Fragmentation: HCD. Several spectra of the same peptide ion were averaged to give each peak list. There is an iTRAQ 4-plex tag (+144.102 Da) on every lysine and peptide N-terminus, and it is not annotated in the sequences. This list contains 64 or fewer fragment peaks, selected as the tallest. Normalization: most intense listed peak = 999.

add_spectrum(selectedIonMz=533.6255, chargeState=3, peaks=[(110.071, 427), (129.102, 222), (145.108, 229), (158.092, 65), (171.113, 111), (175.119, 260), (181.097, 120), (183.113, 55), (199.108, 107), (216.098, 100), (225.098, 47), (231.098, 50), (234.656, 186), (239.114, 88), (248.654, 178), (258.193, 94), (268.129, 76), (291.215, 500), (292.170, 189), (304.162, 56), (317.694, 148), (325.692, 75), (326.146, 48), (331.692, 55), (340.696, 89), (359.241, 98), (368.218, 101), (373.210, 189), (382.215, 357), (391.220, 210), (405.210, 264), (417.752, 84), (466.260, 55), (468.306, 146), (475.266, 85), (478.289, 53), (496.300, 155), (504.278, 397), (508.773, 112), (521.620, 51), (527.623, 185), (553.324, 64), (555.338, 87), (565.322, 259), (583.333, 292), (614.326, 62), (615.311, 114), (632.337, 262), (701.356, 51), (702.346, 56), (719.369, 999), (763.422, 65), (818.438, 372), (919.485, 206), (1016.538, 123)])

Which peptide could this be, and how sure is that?
  ITHSPTVSQVTER (confidence 0.99)

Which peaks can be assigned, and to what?
ion	m/z
y6	719.369
H immonium	110.071
y4	504.278
y7	818.438
b6-H2O^2	382.215
b4	583.333
y3	405.210
y5	632.337
y1	175.119
b4-H2O	565.322
intact tag	145.108
b6^2	391.220
y8	919.485
b4^2	292.170
p-H2O^3	527.623
b3^2	248.654
b3	496.300
a3	468.306
y9	1016.538
internal-PT-H2O	181.097
y5-NH3	615.311
y9^2	508.773
internal-PT-CO	171.113
internal-PT	199.108
internal-SQ	216.098
b2	359.241
b1	258.193
b5^2	340.696
internal-TH	239.114
a4	555.338
b8-H2O^2	475.266
y1-NH3	158.092
b6-H2O	763.422
y5-H2O	614.326
y2	304.162
y6-NH3	702.346
b5-H2O^2	331.692
b3-H2O	478.289
y6-H2O	701.356
internal-TE	231.098
internal-THS	326.146
internal-HS	225.098

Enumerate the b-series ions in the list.
b1, b2, b3, b4, b5 and b6.

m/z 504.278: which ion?
The peak at m/z 504.278 is the ion y4, which here means the last 4 residues (VTER), charge 1+.

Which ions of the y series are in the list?
y1, y2, y3, y4, y5, y6, y7, y8 and y9.